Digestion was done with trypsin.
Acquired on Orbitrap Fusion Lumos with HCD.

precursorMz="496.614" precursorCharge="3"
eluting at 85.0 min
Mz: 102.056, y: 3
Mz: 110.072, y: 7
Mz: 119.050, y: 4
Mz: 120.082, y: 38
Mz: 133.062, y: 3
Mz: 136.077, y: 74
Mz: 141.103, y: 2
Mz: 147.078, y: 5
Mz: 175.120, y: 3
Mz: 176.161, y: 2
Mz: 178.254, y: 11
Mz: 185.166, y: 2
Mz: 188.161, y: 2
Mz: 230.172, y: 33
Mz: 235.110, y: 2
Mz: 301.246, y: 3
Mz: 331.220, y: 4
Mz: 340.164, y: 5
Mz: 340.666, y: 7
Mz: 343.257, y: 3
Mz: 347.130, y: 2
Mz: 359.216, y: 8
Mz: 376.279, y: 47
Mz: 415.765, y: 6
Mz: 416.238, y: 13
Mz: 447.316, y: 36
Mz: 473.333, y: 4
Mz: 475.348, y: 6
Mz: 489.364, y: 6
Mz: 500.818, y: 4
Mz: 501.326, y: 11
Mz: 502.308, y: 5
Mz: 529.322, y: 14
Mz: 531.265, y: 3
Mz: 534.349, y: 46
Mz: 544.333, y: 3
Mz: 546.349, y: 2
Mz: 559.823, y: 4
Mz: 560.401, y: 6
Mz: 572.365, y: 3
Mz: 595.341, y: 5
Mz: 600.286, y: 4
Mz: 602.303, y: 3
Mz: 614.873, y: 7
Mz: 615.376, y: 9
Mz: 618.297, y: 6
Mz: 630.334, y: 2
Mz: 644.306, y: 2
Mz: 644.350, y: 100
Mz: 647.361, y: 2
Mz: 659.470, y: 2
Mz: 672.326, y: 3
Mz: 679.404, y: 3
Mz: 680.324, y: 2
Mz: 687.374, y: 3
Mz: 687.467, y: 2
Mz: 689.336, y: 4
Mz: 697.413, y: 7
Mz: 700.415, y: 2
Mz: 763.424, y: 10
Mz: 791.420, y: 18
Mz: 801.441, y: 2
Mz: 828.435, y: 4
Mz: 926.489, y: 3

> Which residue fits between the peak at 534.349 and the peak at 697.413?
The two peaks differ by 163.064; this matches tyrosine (Y), residue mass 163.063.

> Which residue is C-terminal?
The residue is lysine (K).

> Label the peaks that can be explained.
102.056 (E immonium); 120.082 (F immonium); 136.077 (Y immonium); 230.172 (tag ion); 331.220 (a1); 359.216 (b1); 376.279 (y1); 416.238 (b2); 447.316 (y2); 501.326 (a3); 529.322 (b3); 534.349 (y3); 644.350 (b4); 679.404 (y4-H2O); 697.413 (y4); 763.424 (a5); 791.420 (b5)

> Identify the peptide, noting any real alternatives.
1) [+229.1629]-EGIDFYSAK[+229.1629] 0.99

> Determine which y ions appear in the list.
y1, y2, y3 and y4.

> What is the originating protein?
Nitrate reductase (napA, B8G227), residues 612 to 620.